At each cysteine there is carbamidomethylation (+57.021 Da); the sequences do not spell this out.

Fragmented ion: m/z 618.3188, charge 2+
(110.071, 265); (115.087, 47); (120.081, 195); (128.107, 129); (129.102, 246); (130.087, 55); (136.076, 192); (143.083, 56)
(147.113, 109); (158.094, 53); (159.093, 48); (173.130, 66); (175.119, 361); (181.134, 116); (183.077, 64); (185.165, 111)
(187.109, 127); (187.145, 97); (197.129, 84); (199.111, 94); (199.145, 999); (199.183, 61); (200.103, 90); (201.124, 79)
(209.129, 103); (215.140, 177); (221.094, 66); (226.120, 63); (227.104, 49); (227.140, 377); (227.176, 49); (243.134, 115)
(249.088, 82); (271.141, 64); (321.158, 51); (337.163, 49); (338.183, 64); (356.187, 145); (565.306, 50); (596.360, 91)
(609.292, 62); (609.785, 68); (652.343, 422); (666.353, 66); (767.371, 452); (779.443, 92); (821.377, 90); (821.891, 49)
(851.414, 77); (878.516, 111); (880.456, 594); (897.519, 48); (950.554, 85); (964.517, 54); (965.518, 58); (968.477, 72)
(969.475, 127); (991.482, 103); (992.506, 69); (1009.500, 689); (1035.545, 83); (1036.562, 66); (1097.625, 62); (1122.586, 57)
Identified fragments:
y1	175.119
y2	338.183
y4	565.306
y5	652.343
y6	767.371
y7	880.456
y8	1009.500
y9	1122.586
b2	227.140
y1-NH3	158.094
y2-NH3	321.158
y8-H2O	991.482
b2-H2O	209.129
a2	199.145
int LE-CO	215.140
int LE	243.134
immonium Y	136.076
Leading candidate: (+42.01)-ALELDSNLYR
Estimated probability: 80%
Other candidates: nothing close
Precursor neutral mass: 1234.623 Da

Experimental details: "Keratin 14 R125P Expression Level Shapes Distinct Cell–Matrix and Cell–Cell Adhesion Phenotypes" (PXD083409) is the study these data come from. The sample derives from Homo sapiens. Experimental condition: material: integrin adhesion complexes from keratinocytes; time: 72 h culture; extract: DTBP-crosslinked integrin adhesion complex isolation, in-gel trypsin digestion. The enzyme used for digestion was trypsin. Tandem mass spectra were obtained on Q Exactive HF.